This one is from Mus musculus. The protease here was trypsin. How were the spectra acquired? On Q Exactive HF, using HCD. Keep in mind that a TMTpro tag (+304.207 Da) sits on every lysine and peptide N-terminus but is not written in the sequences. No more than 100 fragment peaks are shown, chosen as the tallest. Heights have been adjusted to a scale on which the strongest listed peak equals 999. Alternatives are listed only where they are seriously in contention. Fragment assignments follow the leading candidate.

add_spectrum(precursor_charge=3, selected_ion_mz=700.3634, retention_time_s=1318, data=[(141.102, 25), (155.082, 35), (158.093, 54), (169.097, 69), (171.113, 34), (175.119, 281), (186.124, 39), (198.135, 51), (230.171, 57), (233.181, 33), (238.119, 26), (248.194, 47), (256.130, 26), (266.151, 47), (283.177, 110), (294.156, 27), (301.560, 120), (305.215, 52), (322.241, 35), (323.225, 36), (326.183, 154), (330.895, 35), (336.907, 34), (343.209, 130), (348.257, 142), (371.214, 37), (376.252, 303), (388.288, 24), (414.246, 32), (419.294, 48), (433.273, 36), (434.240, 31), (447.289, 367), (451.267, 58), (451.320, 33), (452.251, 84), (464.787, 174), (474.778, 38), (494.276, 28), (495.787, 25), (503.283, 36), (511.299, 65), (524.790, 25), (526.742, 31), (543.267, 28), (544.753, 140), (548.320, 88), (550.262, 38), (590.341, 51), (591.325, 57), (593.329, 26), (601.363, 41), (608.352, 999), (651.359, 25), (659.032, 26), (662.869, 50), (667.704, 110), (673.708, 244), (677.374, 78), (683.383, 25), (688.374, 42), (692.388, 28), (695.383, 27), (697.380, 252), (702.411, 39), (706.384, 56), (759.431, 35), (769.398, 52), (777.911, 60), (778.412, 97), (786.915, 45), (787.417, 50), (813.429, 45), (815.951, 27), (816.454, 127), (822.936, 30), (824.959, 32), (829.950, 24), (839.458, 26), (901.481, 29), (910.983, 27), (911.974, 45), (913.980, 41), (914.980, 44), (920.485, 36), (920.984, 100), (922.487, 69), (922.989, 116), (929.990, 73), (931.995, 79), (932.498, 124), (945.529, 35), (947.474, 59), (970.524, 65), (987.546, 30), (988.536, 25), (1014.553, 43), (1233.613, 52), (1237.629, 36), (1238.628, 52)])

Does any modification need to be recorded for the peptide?
Yes. Modification list: phosphorylation on S13.

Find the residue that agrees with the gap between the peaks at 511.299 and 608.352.
That is a gap of 97.053, so it matches proline (P) (residue mass 97.053).

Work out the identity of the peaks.
175.119 (y1 +R); 343.209 (y3 +PA); 414.246 (y4 +A); 511.299 (y5 +P); 608.352 (y6 +P); 543.267 (y10^2); 376.252 (b1 +A); 447.289 (b2 +A); 601.363 (b4 +PG); 702.411 (b5 +T); 759.431 (b6 +G); 816.454 (b7 +G); 1014.553 (b9 +PT); 662.869 (b12^2 +PGR); 158.093 (y1-NH3); 326.183 (y3-NH3); 494.276 (y5-NH3); 591.325 (y6-NH3); 677.374 (y7-H3PO4); 987.546 (y10-H3PO4); 593.329 (y12-H3PO4^2); 777.911 (y17-H3PO4^2); 813.429 (y18-H3PO4^2); 697.380 (b13-H3PO4^2); 829.950 (b16-H3PO4^2); 348.257 (a1); 419.294 (a2); 667.704 (parent-H3PO4^3); 141.102 (internal AP-CO); 155.082 (internal PG); 169.097 (internal AP); 238.119 (internal PGT-H2O); 256.130 (internal PGT); 266.151 (internal PPA); 434.240 (internal PPAPA); 305.215 (intact tag); 778.412 (y17-H3PO4^2 iso1)

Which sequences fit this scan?
AAPGTGGPTPGRS[Phospho]PPAPAR (confidence 0.95)

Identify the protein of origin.
OTU domain-containing protein 7A (Otud7a, Q8R554), residues 759 to 777.